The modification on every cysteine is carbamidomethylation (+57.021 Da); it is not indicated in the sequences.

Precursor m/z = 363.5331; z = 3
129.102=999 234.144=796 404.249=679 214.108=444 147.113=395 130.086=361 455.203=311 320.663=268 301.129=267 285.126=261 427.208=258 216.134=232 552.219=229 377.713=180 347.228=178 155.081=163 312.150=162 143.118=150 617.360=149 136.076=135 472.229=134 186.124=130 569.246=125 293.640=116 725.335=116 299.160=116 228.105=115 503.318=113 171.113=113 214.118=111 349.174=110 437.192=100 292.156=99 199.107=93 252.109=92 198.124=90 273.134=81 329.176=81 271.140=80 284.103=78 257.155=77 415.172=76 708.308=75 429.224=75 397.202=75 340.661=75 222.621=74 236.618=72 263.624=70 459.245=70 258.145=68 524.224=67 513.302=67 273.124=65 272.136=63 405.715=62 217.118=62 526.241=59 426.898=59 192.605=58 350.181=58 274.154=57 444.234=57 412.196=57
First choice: (carb)-KYHNVGLSK, 99%
Mods: carbamylation on the N-terminus | Molecular formula: C48H77N15O14 | Theoretical neutral mass: 1087.5774 Da | Precursor mass error: +0.0 ppm | Intensity explained: 66% | Protein match: Heterogeneous nuclear ribonucleoprotein D0 (HNRNPD, Q14103) | Position in protein: 243-251 | Protein's organism: Homo sapiens | Order not fixed by the main ion series: none
Fragment ions:
129.102=999[y(1)-H2O+] 234.144=796[y(2)+] 404.249=679[y(4)+] 214.108=444[?] 147.113=395[y(1)+] 130.086=361[y(1)-NH3+] 455.203=311[b(3)-NH3+] 320.663=268[?] 301.129=267[int YH] 285.126=261[b(4)-NH3++] 427.208=258[?] 216.134=232[y(2)-H2O+] 552.219=229[?] 377.713=180[y(7)++] 347.228=178[y(3)+] 155.081=163[?] 312.150=162[?] 143.118=150[int GL-CO] 617.360=149[y(6)+] 136.076=135[immonium Y] 472.229=134[b(3)+] 186.124=130[int NV-CO] 569.246=125[b(4)-NH3+] 293.640=116[b(4)++] 725.335=116[b(6)-NH3+] 299.160=116[?] 228.105=115[b(3)-NH3++] 503.318=113[y(5)+] 171.113=113[int GL] 214.118=111[int NV] 349.174=110[?] 437.192=100[?] 292.156=99[?] 199.107=93[?] 252.109=92[int HN] 198.124=90[?] 273.134=81[int YH-CO] 329.176=81[?] 271.140=80[int NVG] 284.103=78[?] 257.155=77[?] 415.172=76[int YHN] 708.308=75[?] 429.224=75[?] 397.202=75[?] 340.661=75[?] 222.621=74[?] 236.618=72[b(3)++] 263.624=70[?] 459.245=70[y(8)++] 258.145=68[int GLS] 524.224=67[?] 513.302=67[?] 273.124=65[?] 272.136=63[?] 405.715=62[?] 217.118=62[y(2)-NH3+] 526.241=59[?] 426.898=59[?] 192.605=58[?] 350.181=58[?] 274.154=57[?] 444.234=57[a(3)+] 412.196=57[?]

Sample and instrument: Sample: Homo sapiens. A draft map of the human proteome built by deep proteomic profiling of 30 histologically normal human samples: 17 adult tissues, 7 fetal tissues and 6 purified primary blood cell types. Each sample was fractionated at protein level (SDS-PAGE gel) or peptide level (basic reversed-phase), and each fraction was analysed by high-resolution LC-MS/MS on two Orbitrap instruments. The sample: clinical group: histologically normal; time: adult; material: natural killer cells; extract: basic reversed-phase peptide fractionation; method: basic reversed-phase fractionation, LTQ Orbitrap Elite; fraction: 22. The proteins had been digested by trypsin. The fragments were produced by HCD.